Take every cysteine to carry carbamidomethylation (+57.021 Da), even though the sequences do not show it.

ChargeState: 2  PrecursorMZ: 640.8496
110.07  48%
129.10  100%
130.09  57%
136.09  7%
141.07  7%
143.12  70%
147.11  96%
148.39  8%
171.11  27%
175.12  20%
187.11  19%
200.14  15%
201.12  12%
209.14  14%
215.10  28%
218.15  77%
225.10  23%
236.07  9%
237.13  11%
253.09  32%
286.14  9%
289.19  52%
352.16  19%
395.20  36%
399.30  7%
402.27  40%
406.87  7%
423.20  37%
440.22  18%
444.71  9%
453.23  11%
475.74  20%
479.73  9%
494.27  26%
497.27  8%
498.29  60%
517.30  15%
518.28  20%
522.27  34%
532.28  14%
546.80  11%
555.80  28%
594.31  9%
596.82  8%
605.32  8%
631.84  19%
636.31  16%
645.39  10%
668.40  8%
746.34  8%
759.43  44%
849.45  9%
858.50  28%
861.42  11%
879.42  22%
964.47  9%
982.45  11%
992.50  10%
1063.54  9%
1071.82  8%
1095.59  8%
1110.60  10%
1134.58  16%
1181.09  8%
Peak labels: {"y1 +K": 147.11, "y2 +A": 218.15, "y3 +A": 289.19, "y4 +I": 402.27, "y5 +D": 517.30, "y6 +K": 645.39, "y7 +N": 759.43, "y8 +V": 858.50, "y9(2+) +H": 498.29, "y10 +D": 1110.60, "y10(2+)": 555.80, "b2 +AV": 171.11, "b3 +D": 286.14, "b4 +H": 423.20, "b5 +V": 522.27, "b6 +N": 636.31, "b8 +KD": 879.42, "b8(2+)": 440.22, "b9 +I": 992.50, "b10 +A": 1063.54, "b10(2+)": 532.28, "b11 +A": 1134.58, "y1-H2O": 129.10, "y1-NH3": 130.09, "y2-H2O": 200.14, "y2-NH3": 201.12, "y10-H2O(2+)": 546.80, "y11-NH3(2+)": 596.82, "b8-H2O": 861.42, "a2": 143.12, "a4": 395.20, "a5": 494.27, "prec-H2O(2+)": 631.84, "internal VD-CO": 187.11, "internal HV-CO": 209.14, "internal VD": 215.10, "internal DH-CO": 225.10, "internal HV": 237.13, "internal DH": 253.09, "internal VDH": 352.16, "imm(H)": 110.07}
Plausible peptides:
- AVDHVNKDIAAK 99%
PTMs: none
Molecular formula: C55H93N17O18
Explained intensity: 84%
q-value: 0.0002
Observed mass: 1279.685 Da
Residues whose order the peaks leave open: A1-V2

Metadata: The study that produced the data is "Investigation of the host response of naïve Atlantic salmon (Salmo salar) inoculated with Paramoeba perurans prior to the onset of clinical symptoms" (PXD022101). Source organism: Salmo salar. Naive Atlantic salmon were challenged with the amoeba Paramoeba perurans, the cause of amoebic gill disease, and gill and serum were sampled from unchallenged controls and at 2, 3, 4, 7, 9, 11 and 14 days post-inoculation (four fish per timepoint). Label-free proteomics compared each timepoint with naive controls to characterise the early host immune response. This deposit holds serum runs only. Serum diluted in Tris/SDS buffer, reduced with DTT, FASP clean-up, iodoacetamide alkylation, trypsin digestion, C18 StageTip desalting; 60 min C18 nanoLC gradient, Q Exactive data-dependent top-12 HCD, label-free. The sample: material: blood serum. For digestion, trypsin was used. Spectra were recorded on Q Exactive using HCD fragmentation.